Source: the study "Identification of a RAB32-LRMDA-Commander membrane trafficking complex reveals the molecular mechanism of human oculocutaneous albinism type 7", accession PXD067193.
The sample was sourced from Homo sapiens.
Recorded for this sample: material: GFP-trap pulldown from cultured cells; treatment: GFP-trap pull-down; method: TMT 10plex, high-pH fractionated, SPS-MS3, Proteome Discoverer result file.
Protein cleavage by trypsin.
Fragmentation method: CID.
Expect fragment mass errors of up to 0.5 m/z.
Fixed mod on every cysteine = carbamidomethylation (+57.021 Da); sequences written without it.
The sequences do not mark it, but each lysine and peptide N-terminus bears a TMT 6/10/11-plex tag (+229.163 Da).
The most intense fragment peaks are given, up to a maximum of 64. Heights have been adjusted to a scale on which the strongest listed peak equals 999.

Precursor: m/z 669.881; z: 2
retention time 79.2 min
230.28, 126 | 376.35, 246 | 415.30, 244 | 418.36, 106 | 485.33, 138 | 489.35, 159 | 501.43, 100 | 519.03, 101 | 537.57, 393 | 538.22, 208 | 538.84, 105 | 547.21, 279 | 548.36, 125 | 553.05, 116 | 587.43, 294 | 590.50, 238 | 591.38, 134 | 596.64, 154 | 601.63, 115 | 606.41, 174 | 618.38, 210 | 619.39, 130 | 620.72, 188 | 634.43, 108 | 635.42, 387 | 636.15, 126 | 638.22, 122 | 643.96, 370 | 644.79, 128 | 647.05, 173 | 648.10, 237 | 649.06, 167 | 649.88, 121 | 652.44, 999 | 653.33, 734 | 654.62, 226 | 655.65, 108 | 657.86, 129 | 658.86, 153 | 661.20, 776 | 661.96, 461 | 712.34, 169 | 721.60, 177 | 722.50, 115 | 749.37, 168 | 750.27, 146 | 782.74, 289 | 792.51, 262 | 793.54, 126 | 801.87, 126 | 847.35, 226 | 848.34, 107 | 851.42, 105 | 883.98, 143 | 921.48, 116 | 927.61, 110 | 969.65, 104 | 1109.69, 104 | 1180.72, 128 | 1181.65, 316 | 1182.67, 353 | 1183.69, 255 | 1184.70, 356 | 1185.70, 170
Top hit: GMEAMTLK, 0.99
Modified residues: only the fixed ones; Molecular formula: C52[13C]8H105N11[15N]2O16S2; Theoretical neutral mass: 1337.7453 Da; Explained intensity: 22%; Source protein: Tyrosine-protein phosphatase non-receptor type 14 (PTPN14, Q15678); Organism: Homo sapiens; Precursor neutral mass: 1337.747 Da; Order taken from the database: G1-M2
Fragment annotation: 376.35 is y1 | 418.36 is b2 | 489.35 is y2 | 547.21 is b3 | 548.36 is b3 M+1 | 590.50 is y3 | 618.38 is b4 | 661.20 is precursor-H2O^2 | 721.60 is y4 | 749.37 is b5 | 792.51 is y5 | 793.54 is y5 M+1 | 921.48 is y6